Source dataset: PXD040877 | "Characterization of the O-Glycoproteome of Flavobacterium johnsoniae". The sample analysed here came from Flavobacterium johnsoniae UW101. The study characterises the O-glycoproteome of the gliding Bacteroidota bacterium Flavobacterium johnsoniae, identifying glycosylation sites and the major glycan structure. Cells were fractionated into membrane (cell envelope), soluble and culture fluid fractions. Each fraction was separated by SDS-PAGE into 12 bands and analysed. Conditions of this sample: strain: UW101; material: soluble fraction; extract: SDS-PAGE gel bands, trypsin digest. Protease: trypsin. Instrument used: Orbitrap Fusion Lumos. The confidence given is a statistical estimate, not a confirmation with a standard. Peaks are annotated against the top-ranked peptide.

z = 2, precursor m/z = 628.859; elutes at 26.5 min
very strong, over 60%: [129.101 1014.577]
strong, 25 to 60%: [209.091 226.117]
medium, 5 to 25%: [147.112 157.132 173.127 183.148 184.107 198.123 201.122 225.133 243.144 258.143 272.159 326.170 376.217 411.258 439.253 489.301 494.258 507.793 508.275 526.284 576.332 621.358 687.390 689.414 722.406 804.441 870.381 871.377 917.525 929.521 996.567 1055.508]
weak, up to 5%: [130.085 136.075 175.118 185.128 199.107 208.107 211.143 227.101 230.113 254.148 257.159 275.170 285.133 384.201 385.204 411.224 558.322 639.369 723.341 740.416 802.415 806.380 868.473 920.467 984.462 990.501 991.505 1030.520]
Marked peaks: 147.112 [y(1) +K], 275.170 [y(2) +Q], 376.217 [y(3) +T], 489.301 [y(4) +L], 576.332 [y(5) +S], 689.414 [y(6) +I], 804.441 [y(7) +D], 917.525 [y(8) +L], 1014.577 [y(9) +P], 507.793 [y(9)++], 243.144 [b(2) +NK], 129.101 [y(1)-H2O], 130.085 [y(1)-NH3], 257.159 [y(2)-H2O], 258.143 [y(2)-NH3], 558.322 [y(5)-H2O], 996.567 [y(9)-H2O], 225.133 [b(2)-H2O], 226.117 [b(2)-NH3], 326.170 [PLD internal], 439.253 [PLDI internal], 526.284 [PLDIS internal], 639.369 [PLDISL internal]
Rank 1: NKPLDISLTQK (confident, 99%)
Modified residues: none
Formula: C55H97N15O18
Bonds covered: 9 of 10
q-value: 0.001
Source protein: cytochrome-c oxidase (Fjoh_2537, A5FGW0)
Residues: 630-640
Precursor neutral mass: 1255.703 Da
Specificity: one end was not made by the enzyme